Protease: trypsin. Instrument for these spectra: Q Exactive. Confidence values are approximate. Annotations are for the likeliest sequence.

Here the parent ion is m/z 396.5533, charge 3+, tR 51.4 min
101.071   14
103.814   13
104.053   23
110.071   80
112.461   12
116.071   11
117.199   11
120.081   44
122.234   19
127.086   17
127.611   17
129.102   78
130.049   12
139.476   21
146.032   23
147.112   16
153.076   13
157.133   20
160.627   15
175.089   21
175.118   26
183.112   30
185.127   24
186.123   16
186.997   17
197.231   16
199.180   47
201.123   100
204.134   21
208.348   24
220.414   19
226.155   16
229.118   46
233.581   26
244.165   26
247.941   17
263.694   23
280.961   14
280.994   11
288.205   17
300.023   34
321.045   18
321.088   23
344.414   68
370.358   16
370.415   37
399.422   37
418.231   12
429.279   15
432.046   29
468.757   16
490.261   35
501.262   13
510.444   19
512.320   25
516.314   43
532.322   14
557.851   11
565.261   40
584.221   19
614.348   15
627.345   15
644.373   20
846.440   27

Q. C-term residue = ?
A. K = lysine.

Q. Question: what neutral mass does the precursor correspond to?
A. M = (m/z − 1.00728) × 3 = 1186.638 Da.

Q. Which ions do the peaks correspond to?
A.
mz,ion
101.071,immonium Q
104.053,immonium M
129.102,y1-H2O+
147.112,y1+
201.123,a2+
226.155,y2-H2O+
229.118,b2+
244.165,y2+
429.279,y4+
516.314,y5+
627.345,y6-NH3+
644.373,y6+
846.440,y8+

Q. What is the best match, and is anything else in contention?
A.
1. LDIAMQSGKPK: 0.99

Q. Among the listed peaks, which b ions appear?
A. b2.